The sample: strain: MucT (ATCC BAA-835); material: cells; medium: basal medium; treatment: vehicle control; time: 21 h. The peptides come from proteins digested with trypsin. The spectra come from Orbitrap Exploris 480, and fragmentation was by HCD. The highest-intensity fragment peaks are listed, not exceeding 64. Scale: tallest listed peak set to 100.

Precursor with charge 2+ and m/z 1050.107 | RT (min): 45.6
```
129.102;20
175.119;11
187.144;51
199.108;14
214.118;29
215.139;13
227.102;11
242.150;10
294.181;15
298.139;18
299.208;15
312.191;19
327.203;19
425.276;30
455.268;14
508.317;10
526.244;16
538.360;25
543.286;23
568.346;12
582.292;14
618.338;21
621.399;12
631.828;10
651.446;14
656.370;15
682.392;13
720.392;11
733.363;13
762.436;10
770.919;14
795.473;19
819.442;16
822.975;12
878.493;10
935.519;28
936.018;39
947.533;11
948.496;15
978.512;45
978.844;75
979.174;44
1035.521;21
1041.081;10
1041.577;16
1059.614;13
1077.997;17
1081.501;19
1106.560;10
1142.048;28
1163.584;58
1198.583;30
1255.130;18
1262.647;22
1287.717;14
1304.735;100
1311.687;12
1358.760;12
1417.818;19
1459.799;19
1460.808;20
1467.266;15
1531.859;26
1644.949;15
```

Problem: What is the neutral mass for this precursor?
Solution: 2098.199 Da, the result of (m/z minus 1.00728) times 2.

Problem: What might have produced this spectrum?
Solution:
1. AAAIQLNLPLFKYLGGPNAK [very high, 99%]

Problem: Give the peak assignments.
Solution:
m/z 1304.735: y12
m/z 214.118: b3
m/z 1531.859: y14
m/z 543.286: y6
m/z 129.102: y1-H2O
m/z 795.473: b8
m/z 327.203: b4
m/z 1417.818: y13
m/z 819.442: y8
m/z 1041.577: precursor-NH3++
m/z 656.370: y7
m/z 299.208: a4
m/z 1644.949: y15
m/z 1287.717: y12-NH3
m/z 455.268: b5
m/z 682.392: b7
m/z 568.346: b6
m/z 822.975: y15++
m/z 947.533: y9
m/z 878.493: y16-NH3++
Likely also present: TIPTLLIIKDGEIMDTMVGASSKDAIMQR, 3+, precursor 1049.89. Ions: y1 175.119, b2 215.139, b3 312.191, y5 618.338, y6 733.363, y8 948.496, y9 1035.521, y10 1106.560, y11 1163.584, y12 1262.647